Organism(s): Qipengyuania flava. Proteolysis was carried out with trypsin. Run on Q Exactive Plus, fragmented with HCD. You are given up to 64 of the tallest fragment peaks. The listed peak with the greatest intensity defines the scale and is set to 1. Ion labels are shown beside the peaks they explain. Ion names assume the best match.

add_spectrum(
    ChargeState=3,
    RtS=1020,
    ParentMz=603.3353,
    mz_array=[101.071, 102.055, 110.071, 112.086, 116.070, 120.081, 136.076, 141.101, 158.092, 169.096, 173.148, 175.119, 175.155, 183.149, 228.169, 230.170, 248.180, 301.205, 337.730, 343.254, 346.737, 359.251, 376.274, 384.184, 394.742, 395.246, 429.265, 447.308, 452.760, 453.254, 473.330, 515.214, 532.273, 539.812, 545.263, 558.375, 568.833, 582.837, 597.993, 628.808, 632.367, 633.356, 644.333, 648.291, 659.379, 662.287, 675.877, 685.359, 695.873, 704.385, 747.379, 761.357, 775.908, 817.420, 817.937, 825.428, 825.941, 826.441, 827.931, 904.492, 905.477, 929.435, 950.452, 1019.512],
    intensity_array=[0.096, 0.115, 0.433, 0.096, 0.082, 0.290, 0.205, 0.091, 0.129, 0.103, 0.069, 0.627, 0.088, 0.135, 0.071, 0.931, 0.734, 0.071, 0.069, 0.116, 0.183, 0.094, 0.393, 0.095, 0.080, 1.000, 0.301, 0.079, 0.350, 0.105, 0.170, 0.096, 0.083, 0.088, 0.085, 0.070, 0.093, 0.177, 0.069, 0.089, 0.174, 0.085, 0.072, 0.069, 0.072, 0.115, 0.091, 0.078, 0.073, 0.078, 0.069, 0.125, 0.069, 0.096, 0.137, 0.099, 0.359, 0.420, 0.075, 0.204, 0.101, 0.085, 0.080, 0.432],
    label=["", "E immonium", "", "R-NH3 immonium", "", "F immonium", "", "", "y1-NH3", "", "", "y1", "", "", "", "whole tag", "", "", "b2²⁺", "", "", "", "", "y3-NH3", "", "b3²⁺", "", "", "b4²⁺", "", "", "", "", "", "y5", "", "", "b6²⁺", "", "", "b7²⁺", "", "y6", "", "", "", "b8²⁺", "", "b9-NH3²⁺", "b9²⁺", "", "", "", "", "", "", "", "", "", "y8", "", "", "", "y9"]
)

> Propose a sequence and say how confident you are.
#1 [TMT6plex]-SK[TMT6plex]N[Deamidated]DLFVSGPER, firm, 99%

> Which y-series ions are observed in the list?
y1, y5, y6, y8 and y9.